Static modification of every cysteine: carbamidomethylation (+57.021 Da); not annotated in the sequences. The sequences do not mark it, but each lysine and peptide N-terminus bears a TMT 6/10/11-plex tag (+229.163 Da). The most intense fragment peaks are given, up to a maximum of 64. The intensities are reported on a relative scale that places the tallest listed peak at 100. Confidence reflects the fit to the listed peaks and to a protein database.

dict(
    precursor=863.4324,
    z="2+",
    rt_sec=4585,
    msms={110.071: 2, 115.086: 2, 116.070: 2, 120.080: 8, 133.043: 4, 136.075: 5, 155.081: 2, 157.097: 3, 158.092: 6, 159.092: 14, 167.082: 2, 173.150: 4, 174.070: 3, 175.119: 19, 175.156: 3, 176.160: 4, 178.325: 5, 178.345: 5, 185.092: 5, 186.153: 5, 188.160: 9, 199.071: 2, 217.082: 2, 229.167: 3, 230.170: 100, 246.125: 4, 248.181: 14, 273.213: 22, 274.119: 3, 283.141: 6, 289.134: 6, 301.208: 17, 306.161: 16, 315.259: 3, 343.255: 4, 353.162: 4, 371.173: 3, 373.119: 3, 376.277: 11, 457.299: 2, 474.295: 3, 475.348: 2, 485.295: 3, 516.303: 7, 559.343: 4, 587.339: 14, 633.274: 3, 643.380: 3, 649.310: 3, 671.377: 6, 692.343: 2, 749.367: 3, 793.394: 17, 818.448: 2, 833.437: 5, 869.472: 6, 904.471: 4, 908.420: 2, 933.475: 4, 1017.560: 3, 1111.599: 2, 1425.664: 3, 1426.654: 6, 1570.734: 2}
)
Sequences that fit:
* APSWFDTGLSEMR | 99%
PTMs: only the fixed ones; Elemental formula: C74[13C]4H117N18[15N]O23S; Calculated monoisotopic mass: 1724.8395 Da; Explained intensity: 58%; Backbone bonds with an ion: 8 of 12; Protein match: Alpha-crystallin B chain (CRYAB, P02511); Position in protein: 57-69; Species: Homo sapiens; Observed mass: 1724.850 Da; Order not fixed by the main ion series: P2-S3, G8-E11
Marked peaks:
175.119 y1
306.161 y2
692.343 y6
793.394 y7
908.420 y8
1425.664 y12
301.208 b1
485.295 b3
671.377 b4
818.448 b5
933.475 b6
158.092 y1-NH3
289.134 y2-NH3
273.213 a1
457.299 a3
643.380 a4
353.162 internal PSW-H2O
371.173 internal PSW
633.274 internal PSWFD
120.080 imm F
159.092 imm W
230.170 whole tag

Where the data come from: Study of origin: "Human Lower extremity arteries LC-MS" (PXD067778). The origin of the sample is Homo sapiens. The sample: material: lower extremity artery. The digestion used trypsin. Spectra were recorded on TripleTOF 5600 using HCD fragmentation.